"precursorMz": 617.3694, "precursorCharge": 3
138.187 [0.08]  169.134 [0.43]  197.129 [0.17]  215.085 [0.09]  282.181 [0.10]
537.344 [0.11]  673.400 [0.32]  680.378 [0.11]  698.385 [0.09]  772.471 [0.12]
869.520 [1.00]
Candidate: MTLPAIALAVPVIGQLSR [0.60]; something unlisted [0.40]
Precursor neutral mass: 1849.086 Da
What each peak is:
mz,ion
869.520,y(8)
169.134,internal VP-CO
673.400,y(6)
197.129,internal VP
772.471,y(7)
680.378,b(7)-H2O
282.181,internal LPA
215.085,b(2)-H2O
698.385,b(7)

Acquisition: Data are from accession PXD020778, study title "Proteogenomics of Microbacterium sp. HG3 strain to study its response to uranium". The sample originates from Microbacterium sp. Proteins were separated by SDS-PAGE, gel bands were excised and digested with trypsin, and peptides were analysed by nanoLC-MS/MS with a 180-min gradient on a Q Exactive HF. Recorded for this sample: strain: HG3. The peptides result from digestion with trypsin. Source instrument: Q Exactive HF.